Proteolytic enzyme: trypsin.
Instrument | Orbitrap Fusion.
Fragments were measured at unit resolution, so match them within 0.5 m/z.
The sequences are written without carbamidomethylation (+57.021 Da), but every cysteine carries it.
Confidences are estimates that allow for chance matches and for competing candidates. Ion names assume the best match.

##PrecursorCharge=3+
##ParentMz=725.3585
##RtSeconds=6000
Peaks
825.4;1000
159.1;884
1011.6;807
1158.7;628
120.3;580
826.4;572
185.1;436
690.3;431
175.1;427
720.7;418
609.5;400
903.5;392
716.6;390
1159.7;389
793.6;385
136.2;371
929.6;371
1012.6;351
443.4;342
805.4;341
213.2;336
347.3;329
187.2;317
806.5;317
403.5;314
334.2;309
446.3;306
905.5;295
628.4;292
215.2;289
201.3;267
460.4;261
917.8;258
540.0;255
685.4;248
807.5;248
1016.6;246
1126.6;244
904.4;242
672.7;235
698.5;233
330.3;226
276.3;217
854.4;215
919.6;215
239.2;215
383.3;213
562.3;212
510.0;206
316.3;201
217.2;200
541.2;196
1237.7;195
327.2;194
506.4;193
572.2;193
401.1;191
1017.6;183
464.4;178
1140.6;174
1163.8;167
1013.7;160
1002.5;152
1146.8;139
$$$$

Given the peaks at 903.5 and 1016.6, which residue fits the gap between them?
Here the gap is 113.1, a match for leucine or isoleucine (L/I) with its residue mass of 113.1.

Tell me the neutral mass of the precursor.
2173.054 Da; that is (m/z − 1.00728) times 3.

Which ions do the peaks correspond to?
120.3: imm. F | 136.2: imm. Y | 159.1: imm. W | 175.1: y1 | 187.2: b2 | 276.3: y2 | 316.3: b3-H2O | 330.3: y3-NH3 | 334.2: b3 | 347.3: y3 | 443.4: b9-H2O++ | 446.3: y4 | 506.4: y8++ | 609.5: y5 | 825.4: y7 | 826.4: y7 iso1 | 903.5: b9 | 904.4: b9 iso1 | 905.5: b16-H2O++ | 1011.6: y8 | 1012.6: y8 iso1 | 1016.6: b10 | 1017.6: b10 iso1 | 1140.6: y9-H2O | 1158.7: y9 | 1159.7: y9 iso1 | 1163.8: b11

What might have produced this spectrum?
VSFNDAPTAIFWTDYVATR
Reliability: very strong, 99%

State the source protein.
Mitogen-activated protein kinase 8 (MPK8, Q9LM33), residues 254 to 272 (shared; other genes: 5).

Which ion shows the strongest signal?
It is y7 at m/z 825.4: the last 7 residues (TDYVATR), charge 1+.

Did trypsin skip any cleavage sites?
No, none.

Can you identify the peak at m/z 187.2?
m/z 187.2 is b2: the first 2 residues (VS), charge 1+.